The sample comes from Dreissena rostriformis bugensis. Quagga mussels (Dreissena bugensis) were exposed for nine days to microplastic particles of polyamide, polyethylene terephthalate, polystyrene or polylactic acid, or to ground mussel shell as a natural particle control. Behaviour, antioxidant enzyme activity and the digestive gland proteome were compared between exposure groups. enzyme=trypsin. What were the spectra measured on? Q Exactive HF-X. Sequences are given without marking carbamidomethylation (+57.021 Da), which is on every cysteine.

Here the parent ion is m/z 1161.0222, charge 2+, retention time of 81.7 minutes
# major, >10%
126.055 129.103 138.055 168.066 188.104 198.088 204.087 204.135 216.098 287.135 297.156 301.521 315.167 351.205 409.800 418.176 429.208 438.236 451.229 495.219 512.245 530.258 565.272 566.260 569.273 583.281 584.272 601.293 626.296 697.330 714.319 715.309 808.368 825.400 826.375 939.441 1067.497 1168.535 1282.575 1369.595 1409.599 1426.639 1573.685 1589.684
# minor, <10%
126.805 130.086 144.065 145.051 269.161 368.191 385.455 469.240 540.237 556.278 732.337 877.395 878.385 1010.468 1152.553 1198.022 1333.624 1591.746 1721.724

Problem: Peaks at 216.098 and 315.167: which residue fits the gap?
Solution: Gap 99.069: valine (V), residue mass 99.068.

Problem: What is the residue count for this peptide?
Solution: 23 residues in total.

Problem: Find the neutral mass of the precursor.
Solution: Take the m/z, subtract 1.00728, multiply what remains by 2, and you get 2320.030 Da.

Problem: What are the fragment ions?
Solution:
129.103 → y(1)-18
130.086 → y(1)-17
188.104 → a(2)
198.088 → b(2)-18
204.135 → y(2)
216.098 → b(2)
287.135 → internal-NTA
297.156 → b(3)-18
315.167 → b(3)
351.205 → y(3)
418.176 → internal-NTAM
429.208 → b(4)
438.236 → y(4)
512.245 → b(5)-18
530.258 → b(5)
569.273 → y(5)
583.281 → b(6)-18
584.272 → b(6)-17
601.293 → b(6)
626.296 → y(6)
697.330 → y(7)
714.319 → b(7)-18
715.309 → b(7)-17
732.337 → b(7)
808.368 → y(8)-17
825.400 → y(8)
877.395 → b(8)-18
878.385 → b(8)-17
939.441 → y(9)
1010.468 → y(10)
1067.497 → y(11)
1168.535 → y(12)
1282.575 → y(13)
1369.595 → y(14)
1409.599 → y(15)-17
1426.639 → y(15)
1589.684 → y(16)

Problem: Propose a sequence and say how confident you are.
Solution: NTVNTAMYGSNTGANQAGMSFGK [0.99]

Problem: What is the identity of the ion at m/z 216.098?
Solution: m/z 216.098, ion b(2), the first 2 residues (NT), charge 1+.